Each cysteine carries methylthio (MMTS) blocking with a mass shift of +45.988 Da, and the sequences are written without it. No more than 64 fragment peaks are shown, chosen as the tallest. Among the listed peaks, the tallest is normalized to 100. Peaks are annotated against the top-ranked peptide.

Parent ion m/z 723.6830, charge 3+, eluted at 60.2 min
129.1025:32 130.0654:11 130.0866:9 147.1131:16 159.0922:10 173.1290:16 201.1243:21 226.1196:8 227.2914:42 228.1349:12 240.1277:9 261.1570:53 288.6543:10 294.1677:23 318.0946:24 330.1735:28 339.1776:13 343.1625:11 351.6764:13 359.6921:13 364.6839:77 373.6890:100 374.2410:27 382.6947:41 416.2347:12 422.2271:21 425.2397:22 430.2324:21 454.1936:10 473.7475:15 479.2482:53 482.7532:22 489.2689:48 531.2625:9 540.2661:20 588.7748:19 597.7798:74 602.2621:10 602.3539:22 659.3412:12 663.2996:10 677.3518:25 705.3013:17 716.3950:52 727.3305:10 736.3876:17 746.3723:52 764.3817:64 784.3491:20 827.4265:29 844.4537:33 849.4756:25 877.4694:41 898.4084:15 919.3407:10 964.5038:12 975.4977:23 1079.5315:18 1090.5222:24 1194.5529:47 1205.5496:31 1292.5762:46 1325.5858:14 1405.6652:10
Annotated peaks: y1 147.1131 | y2 261.1570 | y3 374.2410 | y4 489.2689 | y5 602.3539 | y6 716.3950 | y7 844.4537 | y8 975.4977 | y9 1090.5222 | y10 1205.5496 | y11 1292.5762 | y12 1405.6652 | b2 294.1677 | b4 422.2271 | b5 479.2482 | b5++ 240.1277 | b6++ 288.6543 | b7 677.3518 | b7++ 339.1776 | b8 764.3817 | b8++ 382.6947 | b9 877.4694 | b10 964.5038 | b10++ 482.7532 | b11 1079.5315 | b11++ 540.2661 | b12 1194.5529 | b12++ 597.7798 | b13 1325.5858 | b13++ 663.2996 | b14++ 727.3305 | b15++ 784.3491 | b17++ 898.4084 | y1-H2O 129.1025 | y1-NH3 130.0866 | y7-NH3 827.4265 | b7-H2O 659.3412 | b7-H2O++ 330.1735 | b8-H2O 746.3723 | b8-H2O++ 373.6890 | b9-H2O++ 430.2324 | b10-H2O++ 473.7475 | b11-H2O++ 531.2625 | b12-H2O++ 588.7748 | a8 736.3876 | a9 849.4756 | internal SL-CO 173.1290 | internal SL 201.1243 | internal AGP 226.1196 | internal NL 228.1349 | internal SDD 318.0946 | internal NLD 343.1625
Suggested sequence: RHGAGPTSLSDDMQNLDINK
Conf.: confident, 99%
Chemical formula: C88H145N29O33S
Explained intensity: 85%
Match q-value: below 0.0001
Termini: one end was not made by the enzyme
Order taken from the database: R1-H2, G3-A4

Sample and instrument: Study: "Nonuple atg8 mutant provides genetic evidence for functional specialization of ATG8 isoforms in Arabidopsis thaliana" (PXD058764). Organism(s): Arabidopsis thaliana. The proteins had been digested by trypsin. Data were collected with HCD fragmentation on Orbitrap Exploris 480.